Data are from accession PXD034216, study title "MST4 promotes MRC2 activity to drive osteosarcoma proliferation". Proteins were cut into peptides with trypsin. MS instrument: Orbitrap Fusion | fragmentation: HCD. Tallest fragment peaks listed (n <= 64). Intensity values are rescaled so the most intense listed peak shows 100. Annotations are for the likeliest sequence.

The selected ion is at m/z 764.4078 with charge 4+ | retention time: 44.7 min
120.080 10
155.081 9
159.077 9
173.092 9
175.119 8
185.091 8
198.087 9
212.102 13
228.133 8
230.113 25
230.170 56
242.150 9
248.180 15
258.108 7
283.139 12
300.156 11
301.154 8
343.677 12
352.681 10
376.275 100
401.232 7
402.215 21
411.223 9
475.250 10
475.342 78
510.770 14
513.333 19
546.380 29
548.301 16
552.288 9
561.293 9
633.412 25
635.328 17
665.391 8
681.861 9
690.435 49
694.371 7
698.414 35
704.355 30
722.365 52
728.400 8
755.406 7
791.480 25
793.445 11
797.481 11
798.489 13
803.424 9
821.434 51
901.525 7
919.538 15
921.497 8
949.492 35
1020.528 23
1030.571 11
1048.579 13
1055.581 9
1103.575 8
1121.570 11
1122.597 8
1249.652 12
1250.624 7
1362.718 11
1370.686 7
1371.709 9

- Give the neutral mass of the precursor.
  3053.602 Da, which is the difference m/z − 1.00728 multiplied by 4.

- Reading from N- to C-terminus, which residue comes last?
  K, that is, lysine.

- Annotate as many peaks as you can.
  120.080: immonium F, 155.081: internal-AT-H2O, 159.077: internal-TG, 173.092: internal-AT, 212.102: internal-TQ-H2O, 228.133: internal-VQ, 230.113: internal-TQ, 230.170: intact tag, 242.150: internal-QL, 258.108: internal-EGA, 376.275: y1, 401.232: b2, 475.342: y2, 546.380: y3, 548.301: b3, 633.412: y4, 635.328: b4, 690.435: y5, 694.371: a5, 704.355: b5-H2O, 722.365: b5, 791.480: y6, 803.424: b6-H2O, 821.434: b6, 901.525: y8-H2O, 919.538: y8, 921.497: a7, 949.492: b7, 1020.528: b8, 1030.571: y9-H2O, 1048.579: y9, 1103.575: b9-H2O, 1121.570: b9, 1362.718: b11

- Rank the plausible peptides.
  [+229.1629]-NGFSSVQATQLQTTQSVEGATGSAVK[+229.1629] [secure]